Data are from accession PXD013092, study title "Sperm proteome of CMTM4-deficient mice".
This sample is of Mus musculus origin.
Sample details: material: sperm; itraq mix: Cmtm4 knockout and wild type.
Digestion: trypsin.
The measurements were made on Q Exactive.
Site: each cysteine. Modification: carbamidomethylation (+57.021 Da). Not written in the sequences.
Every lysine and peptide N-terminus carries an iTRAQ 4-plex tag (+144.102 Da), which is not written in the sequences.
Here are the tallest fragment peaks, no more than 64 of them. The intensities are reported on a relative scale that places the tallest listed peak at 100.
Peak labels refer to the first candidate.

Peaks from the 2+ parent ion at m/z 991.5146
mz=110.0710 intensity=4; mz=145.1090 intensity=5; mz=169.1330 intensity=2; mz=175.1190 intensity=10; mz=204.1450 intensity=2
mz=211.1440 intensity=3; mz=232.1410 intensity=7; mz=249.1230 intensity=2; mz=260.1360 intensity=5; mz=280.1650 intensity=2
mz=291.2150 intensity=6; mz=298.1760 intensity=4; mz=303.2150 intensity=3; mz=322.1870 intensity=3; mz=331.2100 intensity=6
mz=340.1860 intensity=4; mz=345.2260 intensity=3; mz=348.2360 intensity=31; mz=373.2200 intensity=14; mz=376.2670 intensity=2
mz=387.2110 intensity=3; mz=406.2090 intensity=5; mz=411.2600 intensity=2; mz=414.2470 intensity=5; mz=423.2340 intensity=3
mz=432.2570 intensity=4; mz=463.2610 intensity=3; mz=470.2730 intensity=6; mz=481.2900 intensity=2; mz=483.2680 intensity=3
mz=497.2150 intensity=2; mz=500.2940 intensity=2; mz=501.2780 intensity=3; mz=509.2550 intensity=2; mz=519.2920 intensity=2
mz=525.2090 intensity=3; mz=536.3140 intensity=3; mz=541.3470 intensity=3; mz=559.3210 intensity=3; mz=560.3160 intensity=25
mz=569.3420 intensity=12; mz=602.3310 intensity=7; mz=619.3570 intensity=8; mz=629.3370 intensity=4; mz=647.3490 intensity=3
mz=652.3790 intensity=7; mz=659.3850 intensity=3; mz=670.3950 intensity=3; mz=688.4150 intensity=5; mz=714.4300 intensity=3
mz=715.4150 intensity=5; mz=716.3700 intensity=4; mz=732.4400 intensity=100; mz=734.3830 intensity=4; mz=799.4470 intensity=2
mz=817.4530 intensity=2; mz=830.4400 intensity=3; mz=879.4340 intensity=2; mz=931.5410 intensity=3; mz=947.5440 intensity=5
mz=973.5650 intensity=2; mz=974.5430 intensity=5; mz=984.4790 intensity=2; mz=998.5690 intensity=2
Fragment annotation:
y1 291.22
y2 348.24
y3 463.26
y4 560.32
y5 659.39
y8 998.57
b1 232.14
b2 331.21
b3 432.26
b4 519.29
b5 647.35
b6 734.38
b8 984.48
b3-18 414.25
b4-18 501.28
b5-18 629.34
b6-18 716.37
b7-18 879.43
a1 204.15
a2 303.22
a5 619.36
internal-SPL-18 280.17
internal-SPL 298.18
internal-PLE 340.19
whole tag 145.11
Sequence: SVTSQSYSPLEVPDGK
Posterior probability: 99%
Not ruled out: n/a
Mass error: -5.1 ppm
Matched intensity: 37%
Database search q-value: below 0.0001
Protein's organism: Mus musculus
Neutral mass: 1981.015 Da
Order taken from the database: Y7-S8, P9-E11